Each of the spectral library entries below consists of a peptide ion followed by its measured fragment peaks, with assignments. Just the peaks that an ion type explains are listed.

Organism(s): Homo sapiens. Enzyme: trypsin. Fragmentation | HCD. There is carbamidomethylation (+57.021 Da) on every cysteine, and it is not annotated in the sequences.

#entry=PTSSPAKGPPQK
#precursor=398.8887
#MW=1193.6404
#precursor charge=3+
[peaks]
- 909.5154/4 <y9>
- 822.4796/11 <y8>
- 725.4370/3 <y7>
- 654.3907/8 <y6>
- 549.3007/17 <y11++>
- 526.2979/31 <y5>
- 509.2769/3 <y5-NH3>
- 498.7776/11 <y10++>
- 469.2742/9 <y4>
- 455.2589/12 <y9++>
- 411.7467/23 <y8++>
- 403.2315/7 <y8-NH3++>
- 380.1906/7 <GPPQ internal>
- 373.1705/12 <b4>
- 372.2241/10 <y3>
- 363.6877/3 <b8++>
- 355.1606/9 <b4-H2O>
- 297.1906/3 <PAK internal>
- 199.1080/12 <b2>
- 171.1127/18 <a2>
- 147.1127/23 <y1>
- 130.0865/18 <y1-NH3>
- 129.1024/100 <y1-H2O>
- 101.0713/8 <Imm-Q>
- 84.0814/72 <Imm-K-NH3>
- 84.0450/18 <Imm-Q-NH3>
//
Match probability: 99%

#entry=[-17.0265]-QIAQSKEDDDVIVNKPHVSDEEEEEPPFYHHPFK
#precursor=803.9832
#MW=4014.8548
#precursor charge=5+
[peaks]
- 1325.6243/4 <b12>
- 1212.5458/28 <b11>
- 1194.5277/4 <b11-H2O>
- 1176.0309/26 <y19++ isotope>
- 1175.5209/14 <y19++>
- 1169.5885/31 <y9>
- 1113.4698/64 <b10>
- 1072.5352/18 <y8>
- 1008.9335/10 <y16++>
- 998.4477/4 <b9>
- 975.4900/5 <y7>
- 968.4669/4 <y24+++>
- 949.7532/14 <b25+++>
- 935.4534/31 <y23+++>
- 906.7513/4 <b24+++>
- 897.7569/29 <y22+++>
- 863.7346/15 <b23+++>
- 828.4086/4 <y6>
- 801.1825/4 <precursor-NH3^5 3rd isotope>
- 800.9850/20 <precursor-NH3^5 2nd isotope>
- 800.7829/17 <precursor-NH3^5 isotope>
- 800.5801/18 <precursor-NH3^5>
- 779.3659/12 <PPFYHH internal>
- 768.3875/5 <b7>
- 665.3495/4 <y5>
- 634.3141/4 <b17+++>
- 585.2979/100 <y9++>
- 536.7720/5 <y8++>
- 528.2915/5 <y4>
- 424.2209/5 <b4>
- 391.2337/15 <y3>
- 313.1876/4 <IAQ internal>
//
Match probability: 99%